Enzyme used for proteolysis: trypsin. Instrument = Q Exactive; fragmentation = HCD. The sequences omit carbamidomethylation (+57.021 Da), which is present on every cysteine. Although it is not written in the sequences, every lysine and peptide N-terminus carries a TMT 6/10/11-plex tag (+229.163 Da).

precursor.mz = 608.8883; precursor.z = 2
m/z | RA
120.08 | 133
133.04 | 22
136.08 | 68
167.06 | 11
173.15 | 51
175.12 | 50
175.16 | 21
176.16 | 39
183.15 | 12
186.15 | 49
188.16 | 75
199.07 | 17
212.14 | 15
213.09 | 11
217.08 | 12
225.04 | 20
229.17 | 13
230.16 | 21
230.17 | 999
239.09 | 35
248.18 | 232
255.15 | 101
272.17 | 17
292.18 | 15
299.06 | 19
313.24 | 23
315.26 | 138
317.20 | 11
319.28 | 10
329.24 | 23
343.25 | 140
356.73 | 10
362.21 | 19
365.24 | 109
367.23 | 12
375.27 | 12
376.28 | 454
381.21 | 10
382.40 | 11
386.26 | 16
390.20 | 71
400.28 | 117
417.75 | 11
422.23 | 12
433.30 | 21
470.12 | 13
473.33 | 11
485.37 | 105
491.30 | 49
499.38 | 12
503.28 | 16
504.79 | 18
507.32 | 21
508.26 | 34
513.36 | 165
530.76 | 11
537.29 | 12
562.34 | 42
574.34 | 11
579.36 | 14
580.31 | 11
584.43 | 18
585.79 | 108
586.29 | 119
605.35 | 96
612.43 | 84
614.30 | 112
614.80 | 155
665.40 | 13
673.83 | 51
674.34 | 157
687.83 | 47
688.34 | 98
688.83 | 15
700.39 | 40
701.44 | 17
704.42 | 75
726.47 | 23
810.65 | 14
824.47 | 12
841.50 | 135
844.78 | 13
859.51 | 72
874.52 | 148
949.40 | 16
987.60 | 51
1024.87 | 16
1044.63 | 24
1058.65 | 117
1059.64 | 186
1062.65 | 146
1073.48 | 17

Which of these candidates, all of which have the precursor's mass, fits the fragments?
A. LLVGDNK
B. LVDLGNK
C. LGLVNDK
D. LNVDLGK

C, peptide LGLVNDK. How many b and y ions match? 6 for A, 4 for B, 11 for C and 5 for D.

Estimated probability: 0.99
Matched peaks:
* 376.28 = y1
* 491.30 = y2
* 605.35 = y3
* 704.42 = y4
* 874.52 = y6
* 343.25 = b1
* 400.28 = b2
* 513.36 = b3
* 612.43 = b4
* 726.47 = b5
* 841.50 = b6
* 824.47 = b6-NH3
* 315.26 = a1
* 485.37 = a3
* 584.43 = a4
* 230.17 = cleaved tag